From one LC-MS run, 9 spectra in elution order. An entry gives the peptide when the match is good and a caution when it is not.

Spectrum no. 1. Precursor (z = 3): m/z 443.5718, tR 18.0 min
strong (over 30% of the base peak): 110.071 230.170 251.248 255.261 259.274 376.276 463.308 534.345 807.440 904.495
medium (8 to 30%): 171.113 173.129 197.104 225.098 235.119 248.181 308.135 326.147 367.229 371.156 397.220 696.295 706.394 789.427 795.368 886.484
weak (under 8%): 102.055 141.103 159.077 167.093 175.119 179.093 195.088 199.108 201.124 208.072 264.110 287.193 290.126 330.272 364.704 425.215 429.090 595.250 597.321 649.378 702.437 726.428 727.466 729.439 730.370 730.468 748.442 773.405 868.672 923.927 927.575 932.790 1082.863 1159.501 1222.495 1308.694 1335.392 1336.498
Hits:
* VTSHPTGDASK[TMT6plex]	99%
Bonds covered: 8 of 10
Organism: Mytilus galloprovincialis
Peaks accounted for: 110.07 [H immonium], 159.08 [int TG], 171.11 [int PT-CO], 173.13 [a2], 197.10 [int SH-CO], 199.11 [int PT], 201.12 [b2], 225.10 [int SH], 230.17 [intact tag], 235.12 [int HP], 308.14 [int TSH-H2O], 326.15 [int TSH], 371.16 [int PTGD], 376.28 [y1], 397.22 [a4], 425.22 [b4], 463.31 [y2], 534.35 [y3], 649.38 [y4], 706.39 [y5], 789.43 [y6-H2O], 795.37 [b8], 807.44 [y6], 886.48 [y7-H2O], 904.50 [y7]

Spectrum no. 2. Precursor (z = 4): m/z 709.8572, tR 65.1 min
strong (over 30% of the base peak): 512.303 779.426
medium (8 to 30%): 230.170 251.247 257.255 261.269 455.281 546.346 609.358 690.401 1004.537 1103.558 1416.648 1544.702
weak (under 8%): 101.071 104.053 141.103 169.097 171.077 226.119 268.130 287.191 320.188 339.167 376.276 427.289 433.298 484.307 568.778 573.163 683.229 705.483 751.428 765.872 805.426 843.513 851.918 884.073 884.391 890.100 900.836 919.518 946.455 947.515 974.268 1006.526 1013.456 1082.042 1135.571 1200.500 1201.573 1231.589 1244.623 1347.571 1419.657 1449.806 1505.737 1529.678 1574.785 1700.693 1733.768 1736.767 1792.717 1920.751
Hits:
* [TMT6plex]-GPAGPP[Oxidation]GPAGMQGEAGRP[Oxidation]GQDGSP[Oxidation]GK[TMT6plex]	75%
* something unlisted	25%
Peaks accounted for: 101.07 [Q immonium], 104.05 [M immonium], 141.10 [int PA-CO], 169.10 [int PA], 171.08 [int P[Oxidation]G], 226.12 [int PAG], 230.17 [intact tag], 268.13 [int GPP[Oxidation]], 287.19 [b1], 339.17 [int AGPP[Oxidation]], 376.28 [y1], 427.29 [a3], 433.30 [y2], 455.28 [b3], 484.31 [a4], 512.30 [b4], 546.35 [y3], 609.36 [b5], 690.40 [y5], 751.43 [a7], 779.43 [b7], 805.43 [y6], 919.52 [a9], 947.52 [b9], 1004.54 [b10], 1103.56 [y9], 1135.57 [b11]

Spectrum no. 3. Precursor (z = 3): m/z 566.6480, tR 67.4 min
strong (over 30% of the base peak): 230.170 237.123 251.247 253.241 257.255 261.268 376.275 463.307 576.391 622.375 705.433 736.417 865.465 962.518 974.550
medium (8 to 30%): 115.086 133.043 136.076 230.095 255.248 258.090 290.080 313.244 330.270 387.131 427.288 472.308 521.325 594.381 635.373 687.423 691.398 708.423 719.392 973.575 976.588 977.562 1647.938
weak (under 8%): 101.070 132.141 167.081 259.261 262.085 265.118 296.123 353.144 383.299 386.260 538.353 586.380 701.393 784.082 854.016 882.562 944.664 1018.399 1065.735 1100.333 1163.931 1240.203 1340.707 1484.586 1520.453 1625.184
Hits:
* TYK[TMT6plex]NPC[Carbamidomethyl]ELSK[TMT6plex]	99%
Bonds covered: 8 of 9
Organism: Mytilus galloprovincialis
Peaks accounted for: 133.04 [C(cam) immonium], 136.08 [Y immonium], 230.10 [int PC[Carbamidomethyl]-CO], 230.17 [intact tag], 237.12 [a2], 258.09 [int PC[Carbamidomethyl]], 262.09 [int C[Carbamidomethyl]E-CO], 265.12 [b2], 290.08 [int C[Carbamidomethyl]E], 376.28 [y1], 387.13 [int PC[Carbamidomethyl]E], 463.31 [y2], 472.31 [int K[TMT6plex]N], 521.33 [int YK[TMT6plex]], 576.39 [y3], 594.38 [a3], 622.38 [b3], 635.37 [int YK[TMT6plex]N], 687.42 [y4-H2O], 705.43 [y4], 708.42 [a4], 719.39 [b4-NH3], 736.42 [b4], 865.47 [y5], 962.52 [y6]

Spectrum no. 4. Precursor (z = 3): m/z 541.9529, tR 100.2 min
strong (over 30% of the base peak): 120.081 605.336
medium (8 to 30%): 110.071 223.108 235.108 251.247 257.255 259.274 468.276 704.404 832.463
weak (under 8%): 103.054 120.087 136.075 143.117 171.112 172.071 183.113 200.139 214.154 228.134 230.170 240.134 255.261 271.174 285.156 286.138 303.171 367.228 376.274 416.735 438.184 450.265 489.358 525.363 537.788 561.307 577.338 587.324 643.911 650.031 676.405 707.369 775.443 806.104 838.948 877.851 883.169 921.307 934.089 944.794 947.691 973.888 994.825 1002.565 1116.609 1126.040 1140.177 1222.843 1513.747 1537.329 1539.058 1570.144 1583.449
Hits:
* [TMT6plex]-HTHVAGIGNIGDFG	99%
Bonds covered: 9 of 13
Organism: Mytilus galloprovincialis
Termini: one end was not made by the enzyme
Peaks accounted for: 110.07 [H immonium], 120.08 [F immonium], 143.12 [int VA-CO], 171.11 [int VA], 172.07 [int GN], 200.14 [int NI-CO], 223.11 [y2], 228.13 [int NI], 230.17 [intact tag], 285.16 [int IGN], 286.14 [int IGD], 303.17 [b3++], 367.23 [b1], 416.74 [b6++], 450.27 [b2-H2O], 468.28 [b2], 577.34 [a3], 587.32 [b3-H2O], 605.34 [b3], 676.41 [a4], 704.40 [b4], 775.44 [b5], 832.46 [b6], 1002.57 [b8], 1116.61 [b9]

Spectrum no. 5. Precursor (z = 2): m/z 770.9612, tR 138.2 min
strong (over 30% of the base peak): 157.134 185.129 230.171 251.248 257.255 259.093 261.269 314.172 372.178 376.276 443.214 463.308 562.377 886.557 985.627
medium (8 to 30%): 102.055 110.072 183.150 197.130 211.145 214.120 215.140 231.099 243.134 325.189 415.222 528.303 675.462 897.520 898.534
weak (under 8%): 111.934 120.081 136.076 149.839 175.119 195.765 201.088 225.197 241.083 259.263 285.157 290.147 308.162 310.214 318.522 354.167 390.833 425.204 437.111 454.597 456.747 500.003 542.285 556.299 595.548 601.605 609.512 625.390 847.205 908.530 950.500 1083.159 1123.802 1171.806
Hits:
* ALEEIVNPIVSK[TMT6plex]	99%
Bonds covered: 9 of 11
Organism: Mytilus galloprovincialis
Peaks accounted for: 102.06 [E immonium], 157.13 [a2], 183.15 [int PI-CO], 185.13 [b2], 211.15 [int PI], 214.12 [int VN], 215.14 [int LE-CO], 230.17 [intact tag], 231.10 [int EE-CO], 241.08 [int EE-H2O], 243.13 [int LE], 259.09 [int EE], 310.21 [int PIV], 314.17 [b3], 325.19 [int NPI], 354.17 [int LEE-H2O], 372.18 [int LEE], 376.28 [y1], 415.22 [a4], 425.20 [b4-H2O], 443.21 [b4], 463.31 [y2], 528.30 [a5], 556.30 [b5], 562.38 [y3], 675.46 [y4], 886.56 [y6], 985.63 [y7]

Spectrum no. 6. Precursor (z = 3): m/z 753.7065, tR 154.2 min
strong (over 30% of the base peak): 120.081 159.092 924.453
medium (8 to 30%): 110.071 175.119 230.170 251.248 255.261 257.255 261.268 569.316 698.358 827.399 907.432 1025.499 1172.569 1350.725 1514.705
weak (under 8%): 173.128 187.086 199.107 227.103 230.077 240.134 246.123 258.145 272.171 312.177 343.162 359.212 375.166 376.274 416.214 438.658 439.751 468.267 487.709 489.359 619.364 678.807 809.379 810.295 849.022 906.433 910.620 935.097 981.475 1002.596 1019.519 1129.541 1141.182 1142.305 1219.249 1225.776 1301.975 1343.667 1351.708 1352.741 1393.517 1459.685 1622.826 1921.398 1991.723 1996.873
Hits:
* LSWTGSIGDGLFTPEETGVHR	99%
Bonds covered: 9 of 20
Organism: Mytilus galloprovincialis
Peaks accounted for: 110.07 [H immonium], 120.08 [F immonium], 159.09 [W immonium], 173.13 [a2], 175.12 [y1], 199.11 [int TP], 227.10 [int PE], 230.08 [int GDG], 240.13 [int GSI-H2O], 258.15 [int GSI], 312.18 [y2], 343.16 [int IGDG], 359.21 [a3], 375.17 [int SWT], 468.27 [y4], 569.32 [y5], 698.36 [y6], 827.40 [y7], 906.43 [y8-H2O], 907.43 [y8-NH3], 924.45 [y8], 1025.50 [y9], 1172.57 [y10]

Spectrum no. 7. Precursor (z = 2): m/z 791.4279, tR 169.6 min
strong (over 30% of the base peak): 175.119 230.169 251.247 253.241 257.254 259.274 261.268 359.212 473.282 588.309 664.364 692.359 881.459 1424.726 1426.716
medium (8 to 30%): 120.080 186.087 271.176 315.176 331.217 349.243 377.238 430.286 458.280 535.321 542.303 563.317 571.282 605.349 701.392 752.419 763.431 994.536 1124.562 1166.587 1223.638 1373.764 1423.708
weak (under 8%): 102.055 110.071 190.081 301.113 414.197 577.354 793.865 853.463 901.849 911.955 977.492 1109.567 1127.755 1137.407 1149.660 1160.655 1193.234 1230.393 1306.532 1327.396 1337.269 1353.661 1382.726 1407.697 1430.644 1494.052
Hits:
* [TMT6plex]-EVFFELN[Deamidated]GQLR	99%
Bonds covered: 9 of 10
Organism: Mytilus galloprovincialis
Peaks accounted for: 102.06 [E immonium], 120.08 [F immonium], 175.12 [y1], 230.17 [intact tag], 271.18 [y2-NH3], 301.11 [int N[Deamidated]GQ], 331.22 [a1], 359.21 [b1], 414.20 [int LN[Deamidated]GQ], 430.29 [a2], 458.28 [b2], 473.28 [y4], 571.28 [y5-NH3], 577.35 [a3], 588.31 [y5], 605.35 [b3], 701.39 [y6], 752.42 [b4], 853.46 [a5], 881.46 [b5], 994.54 [b6], 1109.57 [b7], 1124.56 [y9], 1166.59 [b8], 1223.64 [y10]

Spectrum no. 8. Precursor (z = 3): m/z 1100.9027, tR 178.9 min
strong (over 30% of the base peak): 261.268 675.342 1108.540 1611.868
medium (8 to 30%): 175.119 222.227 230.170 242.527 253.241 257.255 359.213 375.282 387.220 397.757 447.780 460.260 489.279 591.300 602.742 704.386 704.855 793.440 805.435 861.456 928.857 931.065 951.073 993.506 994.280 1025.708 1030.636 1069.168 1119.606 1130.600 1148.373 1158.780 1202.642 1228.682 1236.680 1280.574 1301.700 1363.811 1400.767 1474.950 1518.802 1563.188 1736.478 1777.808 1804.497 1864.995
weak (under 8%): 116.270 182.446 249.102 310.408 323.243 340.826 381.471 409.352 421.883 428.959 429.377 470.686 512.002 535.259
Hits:
* [TMT6plex]-ETMLTTSN[Deamidated]GDRPGVPNVVVIVTDGESNIR	90%
Bonds covered: 16 of 28
Organism: Mytilus galloprovincialis
Peaks accounted for: 175.12 [y1], 230.17 [intact tag], 359.21 [b1], 460.26 [b2], 489.28 [y4], 591.30 [b3], 675.34 [y6], 704.39 [b4], 805.44 [b5], 993.51 [b7], 1108.54 [b8], 1202.64 [y11], 1280.57 [b10], 1301.70 [y12], 1400.77 [y13], 1611.87 [y15], 1865.00 [y18]

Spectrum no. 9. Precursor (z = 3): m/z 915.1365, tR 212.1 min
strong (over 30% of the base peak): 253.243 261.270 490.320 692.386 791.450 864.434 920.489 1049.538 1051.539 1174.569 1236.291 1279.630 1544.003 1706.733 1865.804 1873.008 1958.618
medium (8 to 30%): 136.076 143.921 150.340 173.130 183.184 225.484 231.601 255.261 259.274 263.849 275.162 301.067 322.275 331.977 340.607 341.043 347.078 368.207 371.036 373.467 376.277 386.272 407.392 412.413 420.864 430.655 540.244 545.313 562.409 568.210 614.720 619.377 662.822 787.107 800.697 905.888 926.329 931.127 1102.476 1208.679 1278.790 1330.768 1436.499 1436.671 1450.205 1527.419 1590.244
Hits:
* [TMT6plex]-VTDFVEETEISAQSIGDAMNK[TMT6plex] picked at isotope +1	90%
Bonds covered: 8 of 20
Organism: Mytilus galloprovincialis
Peaks accounted for: 376.28 [y1], 490.32 [y2], 545.31 [b3], 692.39 [b4], 791.45 [b5], 920.49 [b6], 1049.54 [b7], 1279.63 [b9]

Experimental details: Organism of origin: Mytilus galloprovincialis. Recorded for this sample: run type: fraction series; material: gills; mixed conditions: control, solvent control (acetone) and TDCPP 10 µg/L at 7 and 28 days; extract: high pH reversed-phase peptide fraction; fraction: fraction 4. Proteins were subjected to digestion with trypsin. MS instrument: LTQ Orbitrap Elite.